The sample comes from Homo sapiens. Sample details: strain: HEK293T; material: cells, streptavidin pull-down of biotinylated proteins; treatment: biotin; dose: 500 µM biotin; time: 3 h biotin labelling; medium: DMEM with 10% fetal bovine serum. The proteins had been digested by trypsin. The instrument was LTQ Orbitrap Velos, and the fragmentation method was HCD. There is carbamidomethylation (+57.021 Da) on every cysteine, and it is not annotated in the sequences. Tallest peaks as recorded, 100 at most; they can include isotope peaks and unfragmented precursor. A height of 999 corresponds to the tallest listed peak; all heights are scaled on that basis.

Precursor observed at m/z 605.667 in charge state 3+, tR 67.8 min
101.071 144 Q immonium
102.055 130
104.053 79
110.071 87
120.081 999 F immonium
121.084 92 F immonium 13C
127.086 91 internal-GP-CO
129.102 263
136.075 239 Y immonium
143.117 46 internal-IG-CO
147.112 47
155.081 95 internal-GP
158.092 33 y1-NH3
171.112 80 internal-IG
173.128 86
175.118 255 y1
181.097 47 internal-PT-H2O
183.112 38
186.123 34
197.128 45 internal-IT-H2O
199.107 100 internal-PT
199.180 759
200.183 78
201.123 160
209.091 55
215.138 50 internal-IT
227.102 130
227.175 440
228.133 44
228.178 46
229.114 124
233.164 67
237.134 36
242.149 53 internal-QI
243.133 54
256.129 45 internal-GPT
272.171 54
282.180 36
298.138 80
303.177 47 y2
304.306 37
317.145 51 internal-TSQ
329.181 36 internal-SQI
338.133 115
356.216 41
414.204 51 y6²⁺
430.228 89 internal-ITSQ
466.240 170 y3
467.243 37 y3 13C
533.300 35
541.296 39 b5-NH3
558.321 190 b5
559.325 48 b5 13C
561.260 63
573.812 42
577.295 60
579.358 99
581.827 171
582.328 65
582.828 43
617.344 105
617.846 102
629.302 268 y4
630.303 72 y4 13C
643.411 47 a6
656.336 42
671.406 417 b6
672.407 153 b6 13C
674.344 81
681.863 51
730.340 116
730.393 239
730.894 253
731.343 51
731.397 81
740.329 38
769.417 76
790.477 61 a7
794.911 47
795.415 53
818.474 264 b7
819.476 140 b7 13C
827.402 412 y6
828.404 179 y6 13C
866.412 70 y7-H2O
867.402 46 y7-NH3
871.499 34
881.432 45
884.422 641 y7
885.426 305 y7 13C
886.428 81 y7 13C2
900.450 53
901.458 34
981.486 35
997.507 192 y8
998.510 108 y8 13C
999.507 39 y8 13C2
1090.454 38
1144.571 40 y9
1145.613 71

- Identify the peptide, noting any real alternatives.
  KITSQIFIGPTYYQR
Match confidence: secure

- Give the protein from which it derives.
  DNA-directed RNA polymerase II subunit RPB2 (POLR2B, P30876), residues 1036 to 1050.

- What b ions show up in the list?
  b5, b6 and b7.

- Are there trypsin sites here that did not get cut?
  Yes: after K1 (1 in all).

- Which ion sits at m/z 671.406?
  m/z 671.406: b6, the first 6 residues (KITSQI), charge 1+.